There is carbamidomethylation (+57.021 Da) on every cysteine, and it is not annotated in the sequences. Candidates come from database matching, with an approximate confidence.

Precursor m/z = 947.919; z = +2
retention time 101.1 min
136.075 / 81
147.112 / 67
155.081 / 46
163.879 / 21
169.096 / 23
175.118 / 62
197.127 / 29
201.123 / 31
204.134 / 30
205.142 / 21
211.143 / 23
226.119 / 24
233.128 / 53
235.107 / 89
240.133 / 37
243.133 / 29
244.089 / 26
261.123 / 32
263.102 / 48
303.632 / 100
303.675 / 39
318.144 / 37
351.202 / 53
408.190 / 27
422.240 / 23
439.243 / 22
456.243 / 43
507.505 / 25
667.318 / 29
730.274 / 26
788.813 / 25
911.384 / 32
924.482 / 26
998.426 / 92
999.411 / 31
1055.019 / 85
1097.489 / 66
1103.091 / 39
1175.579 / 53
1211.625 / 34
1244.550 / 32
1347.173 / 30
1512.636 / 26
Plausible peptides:
* DFAGPYFVSEDNMAFGK, almost certain
Calculated mass: 1893.8244 Da
Share of listed intensity explained: 41%
Order not fixed by the main ion series: D1-F2, A3-Y6, E10-D11, N12-M13
Peak assignments:
136.075 / 81 "imm(Y)"
147.112 / 67 "y1"
155.081 / 46 "unknown"
163.879 / 21 "unknown"
169.096 / 23 "unknown"
175.118 / 62 "unknown"
197.127 / 29 "unknown"
201.123 / 31 "unknown"
204.134 / 30 "y2"
205.142 / 21 "unknown"
211.143 / 23 "unknown"
226.119 / 24 "internal AGP"
233.128 / 53 "unknown"
235.107 / 89 "a2"
240.133 / 37 "unknown"
243.133 / 29 "unknown"
244.089 / 26 "unknown"
261.123 / 32 "unknown"
263.102 / 48 "b2"
303.632 / 100 "unknown"
303.675 / 39 "unknown"
318.144 / 37 "internal GPY"
351.202 / 53 "y3"
408.190 / 27 "internal PYF"
422.240 / 23 "y4"
439.243 / 22 "unknown"
456.243 / 43 "unknown"
507.505 / 25 "unknown"
667.318 / 29 "y6"
730.274 / 26 "unknown"
788.813 / 25 "unknown"
911.384 / 32 "y8"
924.482 / 26 "unknown"
998.426 / 92 "y9"
999.411 / 31 "unknown"
1055.019 / 85 "unknown"
1097.489 / 66 "y10"
1103.091 / 39 "unknown"
1175.579 / 53 "unknown"
1211.625 / 34 "unknown"
1244.550 / 32 "y11"
1347.173 / 30 "unknown"
1512.636 / 26 "unknown"

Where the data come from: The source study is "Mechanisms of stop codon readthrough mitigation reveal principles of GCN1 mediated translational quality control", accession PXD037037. Organisms in this study: Caenorhabditis elegans and Homo sapiens. Enzyme used for proteolysis: trypsin. Acquisition details: instrument Q Exactive HF, fragmentation HCD.